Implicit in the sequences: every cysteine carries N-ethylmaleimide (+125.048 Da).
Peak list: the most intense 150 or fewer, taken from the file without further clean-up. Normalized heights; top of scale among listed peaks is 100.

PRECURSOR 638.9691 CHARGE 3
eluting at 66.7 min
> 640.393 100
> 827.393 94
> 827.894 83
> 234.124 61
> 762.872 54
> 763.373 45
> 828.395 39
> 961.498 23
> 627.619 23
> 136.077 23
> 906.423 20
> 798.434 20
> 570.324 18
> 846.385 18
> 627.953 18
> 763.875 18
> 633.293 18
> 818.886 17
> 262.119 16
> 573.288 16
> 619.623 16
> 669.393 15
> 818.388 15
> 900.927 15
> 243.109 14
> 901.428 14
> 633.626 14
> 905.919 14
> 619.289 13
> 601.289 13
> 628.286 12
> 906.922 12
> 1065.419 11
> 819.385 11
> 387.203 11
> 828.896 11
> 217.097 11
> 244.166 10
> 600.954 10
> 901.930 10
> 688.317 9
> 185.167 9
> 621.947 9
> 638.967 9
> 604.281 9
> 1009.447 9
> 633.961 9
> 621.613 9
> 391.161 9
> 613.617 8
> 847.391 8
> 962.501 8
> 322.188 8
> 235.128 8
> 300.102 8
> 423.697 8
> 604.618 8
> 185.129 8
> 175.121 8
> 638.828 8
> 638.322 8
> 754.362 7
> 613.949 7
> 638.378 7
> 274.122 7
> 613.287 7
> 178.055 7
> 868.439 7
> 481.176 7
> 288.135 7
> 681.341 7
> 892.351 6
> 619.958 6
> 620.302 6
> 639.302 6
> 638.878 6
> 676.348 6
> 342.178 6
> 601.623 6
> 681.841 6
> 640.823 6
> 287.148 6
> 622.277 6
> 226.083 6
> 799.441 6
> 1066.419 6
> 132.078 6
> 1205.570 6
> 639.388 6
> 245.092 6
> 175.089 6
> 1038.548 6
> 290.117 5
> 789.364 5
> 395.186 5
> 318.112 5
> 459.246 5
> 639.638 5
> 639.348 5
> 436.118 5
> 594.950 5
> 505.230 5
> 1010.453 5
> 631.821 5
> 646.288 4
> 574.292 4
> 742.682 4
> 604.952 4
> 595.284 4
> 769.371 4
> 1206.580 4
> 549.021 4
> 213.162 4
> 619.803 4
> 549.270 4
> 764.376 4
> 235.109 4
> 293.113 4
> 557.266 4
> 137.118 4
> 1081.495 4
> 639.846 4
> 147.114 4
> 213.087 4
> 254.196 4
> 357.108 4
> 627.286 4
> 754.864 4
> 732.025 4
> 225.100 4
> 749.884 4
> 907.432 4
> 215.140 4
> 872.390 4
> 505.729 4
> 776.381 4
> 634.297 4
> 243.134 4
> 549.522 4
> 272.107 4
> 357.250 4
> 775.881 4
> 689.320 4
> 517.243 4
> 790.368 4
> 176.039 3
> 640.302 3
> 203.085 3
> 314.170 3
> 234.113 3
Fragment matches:
175.12: y(1)
322.19: y(2)
459.25: y(3)
573.29: y(4)
287.15: y(4)^2
688.32: y(5)
789.36: y(6)
395.19: y(6)^2
846.39: y(7)
423.70: y(7)^2
1009.45: y(8)
505.23: y(8)^2
1205.57: y(10)
681.34: y(11)^2
762.87: y(12)^2
827.39: y(13)^2
900.93: y(14)^2
600.95: y(14)^3
262.12: b(2)
391.16: b(3)
754.36: y(12)-17^2
818.39: y(13)-18^2
818.89: y(13)-17^2
245.09: b(2)-17
234.12: a(2)
633.29: prec-17^3
638.97: prec^3
293.11: int(EY)
136.08: immonium Y
235.13: a(2) iso1
505.73: y(8)^2 iso1
574.29: y(4) iso1
601.29: y(14)^3 iso1
601.62: y(14)^3 iso2
633.63: prec-17^3 iso1
633.96: prec-17^3 iso2
634.30: prec-17^3 iso3
639.30: prec^3 iso1
639.64: prec^3 iso2
681.84: y(11)^2 iso1
689.32: y(5) iso1
754.86: y(12)-17^2 iso1
763.37: y(12)^2 iso1
763.88: y(12)^2 iso2
764.38: y(12)^2 iso3
790.37: y(6) iso1
819.39: y(13)-17^2 iso1
827.89: y(13)^2 iso1
828.40: y(13)^2 iso2
828.90: y(13)^2 iso3
847.39: y(7) iso1
901.43: y(14)^2 iso1
901.93: y(14)^2 iso2
1010.45: y(8) iso1
1206.58: y(10) iso1
Match: NFEYRPVYGTDNHFR - 99%
Elemental formula: C87H119N25O25
Monoisotopic mass: 1913.8809 Da
Explained intensity: 51%
Bond coverage: 13 of 14
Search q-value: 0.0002
Source protein: N-acetylgalactosaminyltransferase 7 (Pgant7, Q8MV48)
Location: 271-285
Order not shown by the fragments: P6-V7

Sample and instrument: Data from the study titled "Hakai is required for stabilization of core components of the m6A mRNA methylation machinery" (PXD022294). The sample is from Drosophila melanogaster. Digest: trypsin. Note that the data were acquired on Q Exactive Plus with HCD fragmentation.